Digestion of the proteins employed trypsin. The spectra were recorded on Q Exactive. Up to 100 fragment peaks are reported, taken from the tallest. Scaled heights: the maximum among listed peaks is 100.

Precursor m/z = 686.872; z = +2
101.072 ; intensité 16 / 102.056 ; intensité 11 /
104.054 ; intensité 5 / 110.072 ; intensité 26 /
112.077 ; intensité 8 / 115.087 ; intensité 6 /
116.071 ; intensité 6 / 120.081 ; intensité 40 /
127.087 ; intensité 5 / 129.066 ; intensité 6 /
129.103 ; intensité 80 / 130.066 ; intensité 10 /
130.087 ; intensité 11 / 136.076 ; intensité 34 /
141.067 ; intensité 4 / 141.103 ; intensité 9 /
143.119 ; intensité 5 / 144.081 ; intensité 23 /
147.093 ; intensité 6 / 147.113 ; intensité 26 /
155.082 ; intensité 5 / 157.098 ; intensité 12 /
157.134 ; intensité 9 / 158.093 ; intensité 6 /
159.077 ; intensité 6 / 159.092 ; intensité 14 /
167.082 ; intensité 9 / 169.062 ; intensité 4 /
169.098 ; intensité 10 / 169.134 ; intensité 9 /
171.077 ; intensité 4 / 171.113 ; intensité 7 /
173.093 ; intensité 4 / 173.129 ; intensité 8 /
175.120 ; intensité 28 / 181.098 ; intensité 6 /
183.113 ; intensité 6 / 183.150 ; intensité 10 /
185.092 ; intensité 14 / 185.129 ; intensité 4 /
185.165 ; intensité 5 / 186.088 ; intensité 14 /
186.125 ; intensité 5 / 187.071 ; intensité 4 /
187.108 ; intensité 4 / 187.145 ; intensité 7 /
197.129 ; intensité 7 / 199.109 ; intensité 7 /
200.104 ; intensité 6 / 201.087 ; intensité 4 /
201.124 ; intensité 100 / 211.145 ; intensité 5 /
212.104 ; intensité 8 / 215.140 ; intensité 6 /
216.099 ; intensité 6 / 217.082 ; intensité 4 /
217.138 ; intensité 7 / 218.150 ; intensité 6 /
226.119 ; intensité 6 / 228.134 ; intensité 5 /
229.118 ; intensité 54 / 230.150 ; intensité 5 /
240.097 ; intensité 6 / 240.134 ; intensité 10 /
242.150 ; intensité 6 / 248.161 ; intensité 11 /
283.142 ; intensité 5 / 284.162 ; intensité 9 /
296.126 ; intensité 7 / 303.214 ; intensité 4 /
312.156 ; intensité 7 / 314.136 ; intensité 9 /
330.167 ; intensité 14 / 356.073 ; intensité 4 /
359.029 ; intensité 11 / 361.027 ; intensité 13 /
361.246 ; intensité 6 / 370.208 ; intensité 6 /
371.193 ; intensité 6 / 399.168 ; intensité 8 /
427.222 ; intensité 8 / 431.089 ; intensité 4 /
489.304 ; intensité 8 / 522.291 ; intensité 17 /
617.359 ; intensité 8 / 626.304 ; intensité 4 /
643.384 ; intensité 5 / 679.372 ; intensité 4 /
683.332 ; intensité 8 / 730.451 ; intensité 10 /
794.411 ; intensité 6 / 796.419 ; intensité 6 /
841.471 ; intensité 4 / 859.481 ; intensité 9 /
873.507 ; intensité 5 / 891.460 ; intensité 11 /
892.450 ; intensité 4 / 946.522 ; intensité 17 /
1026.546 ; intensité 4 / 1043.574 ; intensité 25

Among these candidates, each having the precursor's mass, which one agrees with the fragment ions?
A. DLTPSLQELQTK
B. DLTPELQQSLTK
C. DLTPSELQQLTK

It's C: DLTPSELQQLTK. b and y ions matched to peaks: 10 for A, 9 for B and 12 for C.

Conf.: confident
Fragment annotation: 147.113 is y(1) +K, 248.161 is y(2) +T, 361.246 is y(3) +L, 489.304 is y(4) +Q, 617.359 is y(5) +Q, 730.451 is y(6) +L, 946.522 is y(8) +SE, 1043.574 is y(9) +P, 522.291 is y(9)^2, 229.118 is b(2) +DL, 330.167 is b(3) +T, 427.222 is b(4) +P, 129.103 is y(1)-H2O, 130.087 is y(1)-NH3, 230.150 is y(2)-H2O, 841.471 is y(7)-H2O, 1026.546 is y(9)-NH3, 312.156 is b(3)-H2O, 201.124 is a(2), 296.126 is internal PSE-H2O, 314.136 is internal PSE, 370.208 is internal LQQ, 371.193 is internal ELQ, 101.072 is imm. Q, 102.056 is imm. E